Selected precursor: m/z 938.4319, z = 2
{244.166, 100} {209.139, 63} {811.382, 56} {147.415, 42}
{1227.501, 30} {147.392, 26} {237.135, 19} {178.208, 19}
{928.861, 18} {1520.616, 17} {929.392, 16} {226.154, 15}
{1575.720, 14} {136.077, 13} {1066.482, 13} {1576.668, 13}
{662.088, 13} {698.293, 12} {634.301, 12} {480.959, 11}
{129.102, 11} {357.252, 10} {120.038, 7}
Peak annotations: 244.166 y2, 357.252 y3, 237.135 b2, 698.293 b6, 811.382 b7, 1227.501 b10, 129.102 y1-H2O, 226.154 y2-H2O, 209.139 a2, 136.077 imm Y
Suggested sequence: HVM(+15.99)NEALWDDYELPK (prob. 90%)
Modified residues: oxidation on M3
Mass error: -0.9 ppm
Bond coverage: 6 of 14
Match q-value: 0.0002
Organism: Trichoplusia ni
Precursor neutral mass: 1874.849 Da

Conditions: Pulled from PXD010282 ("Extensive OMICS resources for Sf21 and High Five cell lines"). Species in the dataset: Spodoptera frugiperda and Trichoplusia ni. Sample details: strain: High Five; material: cells; extract: tryptic peptides, high pH reversed-phase prefractionated; method: MaxQuant Andromeda peak list, HCD FTMS. The proteins had been digested by trypsin. These are deconvoluted peaks, so an ion of higher charge, the precursor included, can appear at its 1+ m/z.